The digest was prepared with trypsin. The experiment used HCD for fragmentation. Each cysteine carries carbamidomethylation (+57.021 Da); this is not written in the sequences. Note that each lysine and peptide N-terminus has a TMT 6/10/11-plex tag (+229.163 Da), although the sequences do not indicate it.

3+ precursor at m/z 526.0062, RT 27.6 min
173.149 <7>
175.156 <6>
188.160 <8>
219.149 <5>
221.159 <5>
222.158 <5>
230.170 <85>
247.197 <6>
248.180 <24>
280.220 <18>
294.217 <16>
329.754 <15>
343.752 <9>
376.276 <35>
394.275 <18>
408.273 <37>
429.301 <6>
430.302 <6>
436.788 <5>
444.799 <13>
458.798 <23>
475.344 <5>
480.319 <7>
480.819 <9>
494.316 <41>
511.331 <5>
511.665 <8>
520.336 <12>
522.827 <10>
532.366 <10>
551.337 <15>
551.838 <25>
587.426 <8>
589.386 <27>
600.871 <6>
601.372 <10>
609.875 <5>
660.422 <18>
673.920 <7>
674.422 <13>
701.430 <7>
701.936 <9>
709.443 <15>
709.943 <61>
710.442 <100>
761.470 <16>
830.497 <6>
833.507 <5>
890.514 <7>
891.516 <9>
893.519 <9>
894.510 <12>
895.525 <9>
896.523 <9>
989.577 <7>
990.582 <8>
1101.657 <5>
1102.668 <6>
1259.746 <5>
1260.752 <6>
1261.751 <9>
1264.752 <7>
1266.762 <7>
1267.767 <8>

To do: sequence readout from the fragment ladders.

With a charge of 3+, the precursor at m/z 526.0062 amounts to 1574.997 Da as a neutral molecule.

y ions in order from the C-terminus, measured from water plus a proton (19.018):
y1 376.276: +357.258 = K(+229.16)
y2 475.344: +99.068 = V
y3 532.366: +57.022 = G
y4 589.386: +57.020 = G
y5 660.422: +71.036 = A
y6 761.470: +101.048 = T
y7 890.514: +129.044 = E
y8 989.577: +99.063 = V
Last y -> MH+ (whole peptide): 586.43 = K(+229.16) with the terminal +229.16

For the b series, read from the N-terminus and start from a proton (1.007):
b1 587.426: +586.419 = K(+229.16) with the terminal +229.16
b? 1101.657: +514.231 = an unread stretch
From the final b ion to the full peptide (MH+, water subtracted): 456.34 = possibly K(+229.16) + V (order not shown)

Result: KVETAGGVK, 1574.996 Da (calculated).

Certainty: 0.99
Interpreted peaks: whole tag = 230.170, b1++ = 294.217, b2++ = 343.752, y1 = 376.276, b3++ = 408.273, b4++ = 458.798, y2 = 475.344, b5++ = 494.316, b6++ = 522.827, y3 = 532.366, b7++ = 551.337, b1 = 587.426, y4 = 589.386, b8++ = 600.871, y5 = 660.422, y6 = 761.470, y7 = 890.514, y8 = 989.577, y8 iso1 = 990.582, b7 = 1101.657, b7 iso1 = 1102.668